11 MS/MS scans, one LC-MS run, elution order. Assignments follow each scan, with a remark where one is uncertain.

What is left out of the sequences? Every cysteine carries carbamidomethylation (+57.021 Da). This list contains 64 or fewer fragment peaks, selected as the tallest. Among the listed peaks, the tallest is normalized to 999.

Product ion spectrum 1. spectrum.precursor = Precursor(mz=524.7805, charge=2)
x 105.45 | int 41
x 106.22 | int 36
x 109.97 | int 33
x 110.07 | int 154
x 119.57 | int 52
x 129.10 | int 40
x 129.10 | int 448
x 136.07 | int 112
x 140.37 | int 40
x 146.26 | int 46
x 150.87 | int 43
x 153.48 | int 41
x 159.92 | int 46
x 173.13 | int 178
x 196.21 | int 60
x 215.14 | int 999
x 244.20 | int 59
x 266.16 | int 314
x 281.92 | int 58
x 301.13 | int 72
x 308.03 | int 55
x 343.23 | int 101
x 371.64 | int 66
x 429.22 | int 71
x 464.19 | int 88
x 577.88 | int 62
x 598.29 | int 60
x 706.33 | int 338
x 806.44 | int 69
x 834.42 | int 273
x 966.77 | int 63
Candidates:
- KNYYHKPV - 60%
Observed mass: 1047.546 Da
Identified fragments: 110.07 -> imm. H; 136.07 -> imm. Y; 215.14 -> y2; 266.16 -> internal HK; 301.13 -> internal YH; 343.23 -> y3; 429.22 -> internal YHK; 464.19 -> internal YYH; 706.33 -> b5; 834.42 -> b6

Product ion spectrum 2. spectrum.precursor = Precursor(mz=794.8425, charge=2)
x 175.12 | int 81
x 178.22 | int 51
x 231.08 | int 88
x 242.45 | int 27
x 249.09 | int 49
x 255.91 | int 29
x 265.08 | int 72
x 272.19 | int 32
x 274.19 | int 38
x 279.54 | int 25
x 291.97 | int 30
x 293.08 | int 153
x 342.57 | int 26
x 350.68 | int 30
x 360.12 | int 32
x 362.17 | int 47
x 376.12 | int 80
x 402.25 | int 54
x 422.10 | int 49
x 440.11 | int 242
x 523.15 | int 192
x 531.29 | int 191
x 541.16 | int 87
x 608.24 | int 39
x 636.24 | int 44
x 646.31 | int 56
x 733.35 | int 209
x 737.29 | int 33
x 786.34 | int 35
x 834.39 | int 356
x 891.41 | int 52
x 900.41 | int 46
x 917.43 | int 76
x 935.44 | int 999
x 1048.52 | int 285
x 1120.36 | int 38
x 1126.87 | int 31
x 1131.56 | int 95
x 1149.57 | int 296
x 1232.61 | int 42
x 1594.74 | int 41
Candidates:
- M[Dioxidation]EM[Oxidation]TLTTSDEQVR - 85%
Calculated monoisotopic mass: 1587.6756 Da; Precursor error: -3.3 ppm; Matched intensity: 87%; Bond coverage: 11 of 12; Observed mass: 1587.670 Da
Identified fragments: 175.12 -> y1; 231.08 -> internal M[Oxidation]T-H2O; 249.09 -> internal M[Oxidation]T; 265.08 -> a2; 274.19 -> y2; 293.08 -> b2; 362.17 -> internal M[Oxidation]TL; 376.12 -> b3-CH4SO; 402.25 -> y3; 422.10 -> b3-H2O; 440.11 -> b3; 523.15 -> b4-H2O; 531.29 -> y4; 541.16 -> b4; 636.24 -> b5-H2O; 646.31 -> y5; 733.35 -> y6; 737.29 -> b6-H2O; 834.39 -> y7; 917.43 -> y8-H2O; 935.44 -> y8; 1048.52 -> y9; 1131.56 -> y10-H2O; 1149.57 -> y10; 1232.61 -> y11-CH4SO

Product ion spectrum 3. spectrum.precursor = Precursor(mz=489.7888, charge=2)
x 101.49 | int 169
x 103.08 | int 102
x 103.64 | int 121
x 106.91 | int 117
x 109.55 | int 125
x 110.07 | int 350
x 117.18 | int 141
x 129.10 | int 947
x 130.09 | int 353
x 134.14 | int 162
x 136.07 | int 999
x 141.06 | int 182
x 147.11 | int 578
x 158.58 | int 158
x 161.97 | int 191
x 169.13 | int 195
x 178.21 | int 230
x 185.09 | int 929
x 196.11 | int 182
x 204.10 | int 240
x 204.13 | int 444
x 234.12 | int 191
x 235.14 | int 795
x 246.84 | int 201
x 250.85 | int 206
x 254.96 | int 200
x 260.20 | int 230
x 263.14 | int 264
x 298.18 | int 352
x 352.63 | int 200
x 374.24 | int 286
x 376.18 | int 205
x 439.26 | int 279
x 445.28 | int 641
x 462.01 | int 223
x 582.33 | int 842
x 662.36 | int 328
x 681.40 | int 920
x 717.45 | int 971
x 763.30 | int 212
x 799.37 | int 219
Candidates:
- [Delta:H(2)C(2)]-TGIVHAGIGK - 65%
Observed mass: 977.563 Da
Identified fragments: 110.07 -> imm. H; 129.10 -> y1-H2O; 130.09 -> y1-NH3; 147.11 -> y1; 185.09 -> b2; 204.13 -> y2; 298.18 -> b3; 374.24 -> y4; 445.28 -> y5; 582.33 -> y6; 662.36 -> b7; 681.40 -> y7

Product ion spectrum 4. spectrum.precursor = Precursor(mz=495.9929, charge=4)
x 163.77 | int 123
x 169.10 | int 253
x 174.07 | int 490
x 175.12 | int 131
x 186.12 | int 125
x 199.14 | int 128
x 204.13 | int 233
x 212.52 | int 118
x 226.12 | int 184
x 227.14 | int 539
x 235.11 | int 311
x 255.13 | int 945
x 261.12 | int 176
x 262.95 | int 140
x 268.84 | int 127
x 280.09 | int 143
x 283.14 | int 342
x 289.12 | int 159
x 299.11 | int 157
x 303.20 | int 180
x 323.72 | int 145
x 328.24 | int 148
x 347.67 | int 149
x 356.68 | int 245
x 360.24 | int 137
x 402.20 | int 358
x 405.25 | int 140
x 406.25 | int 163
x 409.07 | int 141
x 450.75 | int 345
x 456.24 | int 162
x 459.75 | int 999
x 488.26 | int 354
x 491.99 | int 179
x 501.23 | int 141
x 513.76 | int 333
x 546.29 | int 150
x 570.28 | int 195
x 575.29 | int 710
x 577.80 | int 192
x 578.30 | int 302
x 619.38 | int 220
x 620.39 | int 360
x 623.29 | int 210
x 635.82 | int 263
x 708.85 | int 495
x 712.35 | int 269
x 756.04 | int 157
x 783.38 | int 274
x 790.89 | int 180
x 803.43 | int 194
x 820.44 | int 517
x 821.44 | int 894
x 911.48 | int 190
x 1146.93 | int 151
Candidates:
- [Delta:H(2)C(2)]-IDFYFDKDKAHSNQAR - 80%
Observed mass: 1979.942 Da
Identified fragments: 175.12 -> y1; 227.14 -> a2; 255.13 -> b2; 347.67 -> y6-H2O^2; 356.68 -> y6^2; 402.20 -> b3; 456.24 -> y8^2; 488.26 -> y4; 513.76 -> y9^2; 575.29 -> y5; 577.80 -> y10^2; 708.85 -> y12^2; 783.38 -> y7; 911.48 -> y8

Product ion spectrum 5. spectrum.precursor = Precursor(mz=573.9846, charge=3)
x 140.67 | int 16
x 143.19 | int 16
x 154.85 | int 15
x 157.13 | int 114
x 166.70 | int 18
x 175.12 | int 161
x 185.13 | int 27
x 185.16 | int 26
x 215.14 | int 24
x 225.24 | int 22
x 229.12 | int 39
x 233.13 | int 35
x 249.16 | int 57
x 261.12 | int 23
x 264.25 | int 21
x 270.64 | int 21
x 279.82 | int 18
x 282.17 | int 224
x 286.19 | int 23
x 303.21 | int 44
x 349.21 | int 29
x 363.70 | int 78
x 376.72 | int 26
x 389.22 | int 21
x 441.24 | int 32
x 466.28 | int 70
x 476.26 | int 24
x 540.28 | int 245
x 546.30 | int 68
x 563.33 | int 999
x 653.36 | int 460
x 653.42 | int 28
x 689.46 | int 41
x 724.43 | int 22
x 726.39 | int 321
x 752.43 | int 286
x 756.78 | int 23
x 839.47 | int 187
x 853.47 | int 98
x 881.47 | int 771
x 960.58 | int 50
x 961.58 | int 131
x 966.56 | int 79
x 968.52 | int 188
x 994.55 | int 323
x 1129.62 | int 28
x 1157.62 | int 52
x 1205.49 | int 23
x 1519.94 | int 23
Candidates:
- [Delta:H(2)C(2)]-ERLDLVELYPYKR - 65%
Observed mass: 1718.932 Da
Identified fragments: 175.12 -> y1; 229.12 -> internal LD; 233.13 -> internal YP-CO; 261.12 -> internal YP; 270.64 -> b4^2; 282.17 -> y4^2; 286.19 -> y2-NH3; 303.21 -> y2; 363.70 -> y5^2; 376.72 -> b6^2; 389.22 -> internal PYK; 441.24 -> b7^2; 466.28 -> y3; 540.28 -> b4; 546.30 -> y4-NH3; 563.33 -> y4; 653.36 -> b5; 724.43 -> a6; 726.39 -> y5; 752.43 -> b6; 839.47 -> y6; 853.47 -> a7; 881.47 -> b7; 966.56 -> a8; 968.52 -> y7; 994.55 -> b8; 1129.62 -> a9; 1157.62 -> b9

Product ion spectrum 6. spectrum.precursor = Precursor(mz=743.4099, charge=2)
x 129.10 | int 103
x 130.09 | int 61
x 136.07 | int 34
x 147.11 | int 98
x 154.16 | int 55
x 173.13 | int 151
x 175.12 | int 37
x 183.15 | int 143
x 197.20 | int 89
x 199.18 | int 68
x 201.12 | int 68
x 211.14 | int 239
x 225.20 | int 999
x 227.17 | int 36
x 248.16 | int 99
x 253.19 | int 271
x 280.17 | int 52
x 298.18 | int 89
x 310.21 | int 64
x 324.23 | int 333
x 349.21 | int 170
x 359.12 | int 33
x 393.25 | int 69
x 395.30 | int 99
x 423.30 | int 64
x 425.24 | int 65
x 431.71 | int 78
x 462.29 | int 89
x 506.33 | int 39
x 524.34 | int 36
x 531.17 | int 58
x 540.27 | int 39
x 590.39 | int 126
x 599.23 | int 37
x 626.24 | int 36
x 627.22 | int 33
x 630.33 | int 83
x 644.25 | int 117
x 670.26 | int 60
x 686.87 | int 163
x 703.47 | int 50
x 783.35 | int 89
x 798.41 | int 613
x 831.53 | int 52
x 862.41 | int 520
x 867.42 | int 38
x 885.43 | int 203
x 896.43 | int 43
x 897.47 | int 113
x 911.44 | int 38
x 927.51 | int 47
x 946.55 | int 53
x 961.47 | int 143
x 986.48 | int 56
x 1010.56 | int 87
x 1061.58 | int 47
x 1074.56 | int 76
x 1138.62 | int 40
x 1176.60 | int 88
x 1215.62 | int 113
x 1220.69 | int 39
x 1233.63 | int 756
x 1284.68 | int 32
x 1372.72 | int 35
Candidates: unassigned
Observed mass: 1484.805 Da

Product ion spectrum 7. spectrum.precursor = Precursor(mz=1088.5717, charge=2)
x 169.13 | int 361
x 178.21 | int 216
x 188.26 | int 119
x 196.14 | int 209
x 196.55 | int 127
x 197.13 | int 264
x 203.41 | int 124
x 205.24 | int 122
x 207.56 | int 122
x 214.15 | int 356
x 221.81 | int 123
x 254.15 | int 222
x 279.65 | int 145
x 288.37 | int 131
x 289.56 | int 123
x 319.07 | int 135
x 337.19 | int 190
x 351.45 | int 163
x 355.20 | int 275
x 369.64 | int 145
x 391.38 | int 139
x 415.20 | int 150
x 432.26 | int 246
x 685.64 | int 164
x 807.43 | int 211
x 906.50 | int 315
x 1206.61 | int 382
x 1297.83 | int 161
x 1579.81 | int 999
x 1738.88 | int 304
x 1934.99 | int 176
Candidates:
- QLPVGTPYIANDVFLDREK with an M+1 precursor - 90%
Calculated monoisotopic mass: 2174.1372 Da; Matched intensity: 43%; Bond coverage: 5 of 18; Observed mass: 2175.129 Da (M+1 peak)
Identified fragments: 214.15 -> a2; 254.15 -> internal PVG; 355.20 -> internal PVGT; 432.26 -> y3; 807.43 -> y6; 906.50 -> y7; 1206.61 -> y10; 1579.81 -> y13

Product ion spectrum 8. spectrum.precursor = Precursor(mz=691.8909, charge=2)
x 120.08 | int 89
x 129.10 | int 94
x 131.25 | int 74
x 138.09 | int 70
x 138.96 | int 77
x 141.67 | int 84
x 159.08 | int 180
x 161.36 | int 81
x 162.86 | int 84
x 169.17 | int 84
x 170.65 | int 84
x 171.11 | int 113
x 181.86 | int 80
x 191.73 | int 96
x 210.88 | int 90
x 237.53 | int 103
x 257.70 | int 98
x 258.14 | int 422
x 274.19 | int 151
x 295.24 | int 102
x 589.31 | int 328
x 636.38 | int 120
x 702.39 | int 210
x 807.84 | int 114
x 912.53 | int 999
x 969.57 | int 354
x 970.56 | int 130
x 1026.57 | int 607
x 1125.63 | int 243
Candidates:
- TGVVNPLIWEVR - 99%
Calculated monoisotopic mass: 1381.7718 Da; Precursor error: -3.3 ppm; Matched intensity: 59%; Bond coverage: 7 of 11; Observed mass: 1381.767 Da
Identified fragments: 159.08 -> b2; 258.14 -> b3; 274.19 -> y2; 589.31 -> y4; 702.39 -> y5; 912.53 -> y7; 1026.57 -> y8; 1125.63 -> y9

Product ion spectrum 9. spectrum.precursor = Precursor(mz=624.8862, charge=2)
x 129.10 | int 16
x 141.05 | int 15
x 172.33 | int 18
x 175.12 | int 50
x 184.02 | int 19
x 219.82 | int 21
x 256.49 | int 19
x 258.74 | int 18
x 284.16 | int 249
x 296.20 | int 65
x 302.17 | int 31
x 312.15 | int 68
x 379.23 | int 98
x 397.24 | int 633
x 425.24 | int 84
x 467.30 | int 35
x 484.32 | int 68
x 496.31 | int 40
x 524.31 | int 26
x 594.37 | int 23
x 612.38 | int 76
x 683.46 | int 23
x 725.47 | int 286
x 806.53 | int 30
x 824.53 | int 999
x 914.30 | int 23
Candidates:
- TD[Dehydrated]LIVIQPLVR - 60%
- T[Dehydrated]DLIVIQPLVR - 25%
The peaks do not settle the modification site.
Observed mass: 1247.758 Da
Identified fragments for the leading candidate: 175.12 -> y1; 284.16 -> a3; 312.15 -> b3; 397.24 -> a4; 425.24 -> b4; 467.30 -> y4-NH3; 484.32 -> y4; 496.31 -> a5; 524.31 -> b5; 612.38 -> y5; 725.47 -> y6; 824.53 -> y7

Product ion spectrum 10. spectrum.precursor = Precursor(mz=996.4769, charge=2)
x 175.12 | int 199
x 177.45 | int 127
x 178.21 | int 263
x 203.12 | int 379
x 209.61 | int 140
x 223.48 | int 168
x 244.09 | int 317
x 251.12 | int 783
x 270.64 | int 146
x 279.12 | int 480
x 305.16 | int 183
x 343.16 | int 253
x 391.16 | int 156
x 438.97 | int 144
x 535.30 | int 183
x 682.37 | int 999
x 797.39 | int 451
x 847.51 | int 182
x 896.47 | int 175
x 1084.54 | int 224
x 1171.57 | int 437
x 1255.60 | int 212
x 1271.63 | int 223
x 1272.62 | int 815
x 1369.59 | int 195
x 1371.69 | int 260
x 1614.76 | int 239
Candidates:
- FMVDQVTSTSVN[Deamidated]FNVFR - 99%
Calculated monoisotopic mass: 1990.9459 Da; Precursor error: -3.3 ppm; Matched intensity: 75%; Bond coverage: 11 of 16; Observed mass: 1990.939 Da
Identified fragments: 175.12 -> y1; 244.09 -> internal DQ; 251.12 -> a2; 279.12 -> b2; 305.16 -> y2-NH3; 343.16 -> internal VDQ; 535.30 -> y4; 682.37 -> y5; 797.39 -> y6; 896.47 -> y7; 1084.54 -> y9; 1171.57 -> y10; 1255.60 -> y11-NH3; 1272.62 -> y11; 1371.69 -> y12; 1614.76 -> y14

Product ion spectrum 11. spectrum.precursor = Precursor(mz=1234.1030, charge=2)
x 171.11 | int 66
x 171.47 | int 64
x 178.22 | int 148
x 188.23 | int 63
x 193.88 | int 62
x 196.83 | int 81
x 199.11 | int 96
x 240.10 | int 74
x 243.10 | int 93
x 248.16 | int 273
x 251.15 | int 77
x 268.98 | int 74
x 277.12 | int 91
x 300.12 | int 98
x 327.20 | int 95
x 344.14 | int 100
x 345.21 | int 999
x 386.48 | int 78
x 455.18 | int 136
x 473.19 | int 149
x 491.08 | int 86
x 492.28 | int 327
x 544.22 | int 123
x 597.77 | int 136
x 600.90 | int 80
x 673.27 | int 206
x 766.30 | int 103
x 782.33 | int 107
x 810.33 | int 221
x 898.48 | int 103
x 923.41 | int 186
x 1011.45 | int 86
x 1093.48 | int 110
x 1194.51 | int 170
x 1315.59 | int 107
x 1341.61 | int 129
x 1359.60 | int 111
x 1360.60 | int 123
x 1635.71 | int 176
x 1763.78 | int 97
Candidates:
- [Delta:H(2)C(2)]-TDTEAEHLSTTFFEQVLFPTK - 85%
Calculated monoisotopic mass: 2466.1955 Da; Precursor error: -1.6 ppm; Matched intensity: 77%; Bond coverage: 13 of 20; Observed mass: 2466.191 Da
Identified fragments: 171.11 -> internal PT-CO; 199.11 -> internal PT; 243.10 -> b2; 248.16 -> y2; 251.15 -> internal HL; 277.12 -> internal FE; 327.20 -> y3-H2O; 344.14 -> b3; 345.21 -> y3; 455.18 -> b4-H2O; 473.19 -> b4; 492.28 -> y4; 544.22 -> b5; 597.77 -> b11-H2O^2; 673.27 -> b6; 782.33 -> a7; 810.33 -> b7; 923.41 -> b8; 1093.48 -> b10-H2O; 1194.51 -> b11-H2O; 1341.61 -> b12-H2O; 1359.60 -> b12; 1360.60 -> b12 iso1; 1635.71 -> b14; 1763.78 -> b15

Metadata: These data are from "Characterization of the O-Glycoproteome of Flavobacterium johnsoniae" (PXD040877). Sample origin: Flavobacterium johnsoniae UW101. Conditions of this sample: strain: UW101; extract: SDS-PAGE gel bands, trypsin digest. Proteins were cut into peptides with trypsin. The data come from Orbitrap Fusion Lumos.